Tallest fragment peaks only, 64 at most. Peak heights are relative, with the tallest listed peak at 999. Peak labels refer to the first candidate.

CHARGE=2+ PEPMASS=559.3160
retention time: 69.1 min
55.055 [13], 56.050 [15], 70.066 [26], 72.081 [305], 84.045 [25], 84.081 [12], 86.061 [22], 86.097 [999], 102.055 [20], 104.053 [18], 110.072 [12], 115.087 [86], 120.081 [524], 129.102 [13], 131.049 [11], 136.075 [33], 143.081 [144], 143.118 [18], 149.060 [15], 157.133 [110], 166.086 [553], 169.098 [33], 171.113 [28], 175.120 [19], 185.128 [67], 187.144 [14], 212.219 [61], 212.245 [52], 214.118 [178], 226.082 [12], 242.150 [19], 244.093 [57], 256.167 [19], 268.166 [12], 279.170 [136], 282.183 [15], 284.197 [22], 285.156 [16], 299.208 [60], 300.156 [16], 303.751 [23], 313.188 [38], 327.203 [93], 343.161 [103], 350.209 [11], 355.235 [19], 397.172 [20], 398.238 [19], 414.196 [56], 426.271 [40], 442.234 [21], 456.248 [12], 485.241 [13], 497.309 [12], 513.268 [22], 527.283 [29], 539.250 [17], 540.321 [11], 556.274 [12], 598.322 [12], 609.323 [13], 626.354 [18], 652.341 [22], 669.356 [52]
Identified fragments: 166.086 is y1 +F, 279.170 is y2 +L, 350.209 is y3 +A, 143.081 is b2 +AA, 214.118 is b3 +A, 327.203 is b4 +I, 426.271 is b5 +V, 669.356 is b7 +NE, 115.087 is a2, 299.208 is a4, 143.118 is internal VA-CO, 157.133 is internal AI-CO, 171.113 is internal VA, 185.128 is internal AI, 226.082 is internal NE-H2O, 244.093 is internal NE, 256.167 is internal AAI, 284.197 is internal AIV, 300.156 is internal EVA, 343.161 is internal VNE, 355.235 is internal AAIV, 398.238 is internal AIVN, 414.196 is internal NEVA, 456.248 is internal IVNE, 72.081 is V immonium, 84.045 is E-H2O immonium, 86.097 is L/I immonium, 102.055 is E immonium, 120.081 is F immonium
Peptide candidates:
- AAAIVNEVALF: 0.99
PTMs: none
Error: -0.4 ppm
Explained intensity: 84%
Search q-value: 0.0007
Measured neutral mass: 1116.617 Da
Termini: one end was not made by the enzyme
Residues the ladder does not order: N6-E7

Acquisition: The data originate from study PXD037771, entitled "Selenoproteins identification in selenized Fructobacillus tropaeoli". Sample source (organism): Fructobacillus tropaeoli. Experimental condition: strain: CRL 2034; material: cell-free extract; medium: MRSf; time: 24 h growth; extract: size-exclusion chromatography selenium peak fraction, trypsin digest. Protease: trypsin. Acquired on Q Exactive HF with HCD.